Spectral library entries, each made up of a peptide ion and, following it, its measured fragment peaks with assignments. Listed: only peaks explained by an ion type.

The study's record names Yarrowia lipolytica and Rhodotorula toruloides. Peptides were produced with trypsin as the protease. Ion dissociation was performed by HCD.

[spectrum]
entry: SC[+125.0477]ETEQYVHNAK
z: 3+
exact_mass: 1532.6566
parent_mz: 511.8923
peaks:
  110.0704 (13) = imm H
  129.1012 (13) = y1-H2O
  130.0862 (7) = y1-NH3
  136.0746 (27) = imm Y
  147.1114 (12) = y1
  203.1016 (13) = int. ET-CO
  213.0855 (11) = int. ET-H2O
  218.1489 (10) = y2
  231.0964 (11) = int. ET
  252.1082 (8) = int. HN
  258.1084 (7) = int. EQ
  288.1003 (100) = a2
  316.0950 (39) = b2
  330.1105 (10) = int. C[+125.0477]E-CO
  332.1916 (21) = y3
  358.1059 (12) = int. C[+125.0477]E
  359.1553 (8) = int. TEQ
  421.7095 (17) = y7-NH3²⁺
  430.2242 (10) = y7²⁺
  445.1393 (9) = b3
  469.2499 (55) = y4
  482.8815 (29) = y11³⁺
  485.7398 (17) = y8-H2O²⁺
  494.7445 (12) = y8²⁺
  505.8932 (12) = parent-H2O³⁺
  545.2681 (56) = y9²⁺
  568.3187 (43) = y5
  600.7857 (73) = y10-H2O²⁺
  609.7897 (95) = y10²⁺
  714.8102 (7) = y11-H2O²⁺
  723.8186 (39) = y11²⁺
  731.3835 (50) = y6
  842.4103 (16) = y7-NH3
  859.4382 (24) = y7
  988.4841 (17) = y8
  1089.5250 (8) = y9
Posterior probability: 0.99

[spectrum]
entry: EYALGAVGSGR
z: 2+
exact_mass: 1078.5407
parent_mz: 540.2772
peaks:
  136.0756 (6) = imm Y
  157.1333 (6) = int. AL-CO
  158.0925 (2) = y1-NH3
  171.1128 (2) = int. LG
  175.1188 (5) = y1
  185.1283 (4) = int. AL
  232.1404 (2) = y2
  235.1068 (2) = int. YA
  242.1499 (3) = int. ALG
  265.1184 (34) = a2
  275.1029 (9) = b2-H2O
  293.1134 (20) = b2
  319.1723 (3) = y3
  346.1399 (14) = b3-H2O
  358.7059 (2) = y8²⁺
  364.1508 (18) = b3
  376.1941 (28) = y4
  449.2381 (2) = a4
  459.2246 (4) = b4-H2O
  475.2630 (23) = y5
  477.2350 (2) = b4
  516.2457 (12) = b5-H2O
  531.7592 (5) = parent-NH3²⁺
  546.3005 (16) = y6
  587.2842 (4) = b6-H2O
  603.3214 (100) = y7
  716.4047 (34) = y8
  787.4423 (38) = y9
  933.4813 (3) = y10-NH3
Posterior probability: 0.99

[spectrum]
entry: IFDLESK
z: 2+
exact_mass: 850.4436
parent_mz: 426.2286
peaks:
  120.0797 (30) = imm F
  129.1012 (6) = y1-H2O
  130.0853 (2) = y1-NH3
  147.1116 (5) = y1
  201.1221 (5) = int. DL-CO
  216.1334 (4) = y2-H2O
  229.1172 (5) = int. DL
  233.1635 (46) = a2
  234.1435 (31) = y2
  235.1085 (1) = int. FD-CO
  243.1322 (3) = int. LE
  261.1585 (9) = b2
  263.1013 (4) = int. FD
  330.1660 (1) = int. LES
  345.1754 (10) = y3-H2O
  358.1591 (5) = int. DLE
  363.1863 (8) = y3
  376.1853 (7) = b3
  445.1936 (2) = int. DLES
  458.2578 (1) = y4-H2O
  476.2697 (17) = y4
  505.2295 (4) = int. FDLE
  591.2974 (79) = y5
  720.3524 (2) = y6-H2O
  738.3651 (100) = y6
Posterior probability: 0.99

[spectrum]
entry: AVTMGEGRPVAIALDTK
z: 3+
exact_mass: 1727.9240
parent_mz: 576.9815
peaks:
  129.1019 (2) = y1-H2O
  130.0858 (1) = y1-NH3
  143.1175 (29) = a2
  147.1124 (2) = y1
  171.1125 (14) = b2
  201.1232 (1) = int. VT
  205.1004 (8) = int. TM-CO
  230.1496 (2) = y2-H2O
  233.0952 (3) = int. TM
  248.1603 (17) = y2
  254.1499 (4) = b3-H2O
  272.1605 (9) = b3
  363.1877 (3) = y3
  385.1916 (1) = b4-H2O
  476.2722 (1) = y4
  486.5988 (1) = y14³⁺
  520.2803 (2) = y15³⁺
  570.8414 (8) = y11²⁺
  570.9785 (11) = parent-H2O³⁺
  635.3626 (5) = y12²⁺
  654.8655 (2) = y13-H2O²⁺
  660.3932 (1) = y6
  663.8730 (69) = y13²⁺
  729.3929 (31) = y14²⁺
  731.4312 (2) = y7
  732.3895 (1) = b15-H2O²⁺
  770.9111 (5) = y15-H2O²⁺
  779.9166 (100) = y15²⁺
  829.4501 (2) = y16²⁺
  899.4407 (1) = b9
  927.5498 (3) = y9
Posterior probability: 0.99

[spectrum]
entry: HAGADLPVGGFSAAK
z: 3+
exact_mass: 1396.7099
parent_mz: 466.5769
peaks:
  110.0706 (4) = imm H
  120.0801 (3) = imm F
  129.1015 (2) = y1-H2O
  130.0854 (1) = y1-NH3
  147.1120 (3) = y1
  169.1327 (12) = int. PV-CO
  181.1075 (1) = a2
  197.1275 (4) = int. PV
  209.1027 (7) = b2
  218.1491 (4) = y2
  254.1496 (2) = int. PVG
  283.1405 (2) = b6²⁺
  289.1864 (3) = y3
  331.6659 (8) = b7²⁺
  337.1617 (2) = b4
  376.2182 (6) = y4
  417.2289 (23) = y9²⁺
  434.1782 (6) = b5-H2O
  452.1886 (36) = b5
  523.2881 (3) = y5
  537.2775 (15) = a6
  547.2621 (5) = b6-H2O
  565.2726 (100) = b6
  580.3086 (8) = y6
  637.3297 (76) = y7
  736.3983 (29) = y8
  761.3924 (1) = b8
  833.4506 (14) = y9
Posterior probability: 0.95